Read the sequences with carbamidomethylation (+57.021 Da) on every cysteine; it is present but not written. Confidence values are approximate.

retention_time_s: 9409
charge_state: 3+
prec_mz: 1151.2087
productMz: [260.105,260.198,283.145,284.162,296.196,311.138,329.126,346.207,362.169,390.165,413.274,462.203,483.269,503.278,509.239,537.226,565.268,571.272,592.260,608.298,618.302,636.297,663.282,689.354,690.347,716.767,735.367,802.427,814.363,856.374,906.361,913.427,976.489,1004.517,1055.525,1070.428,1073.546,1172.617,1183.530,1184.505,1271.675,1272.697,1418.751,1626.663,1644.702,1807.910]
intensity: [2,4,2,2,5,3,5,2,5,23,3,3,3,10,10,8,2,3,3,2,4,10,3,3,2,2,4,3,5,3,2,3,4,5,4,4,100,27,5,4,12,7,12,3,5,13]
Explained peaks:
b2 260.11
y2 260.20
internal YF-CO 283.15
internal VPS 284.16
internal VVP 296.20
internal YF 311.14
b3-H2O 329.13
internal PEY 390.17
internal ISTC 462.20
y4 503.28
internal PSSLAD 571.27
y5 618.30
internal PEYFV 636.30
y6 689.35
internal PEYFVV 735.37
y7 802.43
b8-NH3 906.36
y9 976.49
y10-H2O 1055.53
b9 1070.43
y10 1073.55
y11 1172.62
b10 1183.53
y12 1271.68
y13 1418.75
b14 1644.70
y16 1807.91
What it could be:
* VCSINEGYM[Oxidation]ISTCLPEYFVVPSSLADQDLK, probable
Modifications: oxidation on M9; Monoisotopic mass: 3450.6033 Da; Precursor error: +0.3 ppm; Organism: Mus musculus; Precursor neutral mass: 3450.604 Da; Order not fixed by the main ion series: V1-C2, S3-M9, S11-L14, P15-Y17, Q27-D28, L29-K30

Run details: Taxon: Mus musculus. Sample conditions: strain: Pkd1 flox/flox; Pax8rtTA; TetOCre; material: primary kidney cell culture; extract: anti-Anks3 immunoprecipitate, 75 kDa gel band. Proteolysis: trypsin. Run on Q Exactive Plus.